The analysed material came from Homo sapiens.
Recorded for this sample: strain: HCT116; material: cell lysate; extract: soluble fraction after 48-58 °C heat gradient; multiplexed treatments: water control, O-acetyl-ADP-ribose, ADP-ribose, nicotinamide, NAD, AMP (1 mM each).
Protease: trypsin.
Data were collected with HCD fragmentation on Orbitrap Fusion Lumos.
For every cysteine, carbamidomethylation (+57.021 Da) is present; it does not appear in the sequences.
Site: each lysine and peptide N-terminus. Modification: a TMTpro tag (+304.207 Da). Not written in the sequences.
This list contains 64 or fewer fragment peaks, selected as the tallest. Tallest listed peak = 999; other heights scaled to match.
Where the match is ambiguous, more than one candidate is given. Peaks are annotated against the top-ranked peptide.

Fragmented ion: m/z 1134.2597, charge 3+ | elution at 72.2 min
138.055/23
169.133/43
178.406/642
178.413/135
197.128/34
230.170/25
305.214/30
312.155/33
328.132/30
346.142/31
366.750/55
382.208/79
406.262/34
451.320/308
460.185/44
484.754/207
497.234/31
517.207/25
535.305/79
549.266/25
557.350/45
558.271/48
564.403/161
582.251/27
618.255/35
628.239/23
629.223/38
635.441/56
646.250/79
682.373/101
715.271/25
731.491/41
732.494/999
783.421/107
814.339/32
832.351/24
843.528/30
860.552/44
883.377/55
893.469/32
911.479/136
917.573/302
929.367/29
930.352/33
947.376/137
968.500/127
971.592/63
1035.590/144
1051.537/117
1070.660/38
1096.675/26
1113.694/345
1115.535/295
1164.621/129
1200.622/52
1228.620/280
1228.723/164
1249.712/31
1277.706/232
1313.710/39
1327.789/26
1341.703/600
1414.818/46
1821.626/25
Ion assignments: 169.133 [int(PV-CO)] | 197.128 [int(PV)] | 305.214 [cleaved tag] | 312.155 [int(VDP)] | 328.132 [int(PTM[+15.9949]-H2O)] | 346.142 [int(PTM[+15.9949])] | 366.750 [y4++] | 382.208 [int(PVGQ)] | 406.262 [b1+] | 451.320 [y1+] | 460.185 [int(PTM[+15.9949]N)] | 517.207 [int(PTM[+15.9949]NG)] | 535.305 [b2+] | 557.350 [y8++] | 564.403 [y2+] | 635.441 [y3+] | 646.250 [int(PTM[+15.9949]NGE)] | 682.373 [b3+] | 732.494 [y4+] | 783.421 [b4+] | 843.528 [y5-NH3+] | 860.552 [y5+] | 893.469 [b5-H2O+] | 911.479 [b5+] | 917.573 [y6+] | 968.500 [b6+] | 1051.537 [b7-CH4SO+] | 1096.675 [y8-NH3+] | 1113.694 [y8+] | 1115.535 [b7+] | 1164.621 [b8-CH4SO+] | 1200.622 [a8+] | 1228.620 [b8+] | 1228.723 [y9+] | 1277.706 [b9-CH4SO+] | 1313.710 [a9+] | 1327.789 [y10+] | 1341.703 [b9+] | 1414.818 [y11+]
Assignment: TEFTQGM[+15.9949]ILPTM[+15.9949]NGESVDPVGQPALK (secure, 99%)
Modified residues: oxidation on M7 and oxidation on M12; Theoretical neutral mass: 3399.7551 Da; Precursor mass error: +0.6 ppm; Intensity explained: 74%; Bonds covered: 19 of 25; Organism: Homo sapiens; Measured neutral mass: 3399.757 Da; Order taken from the database: P10-E15, P19-V20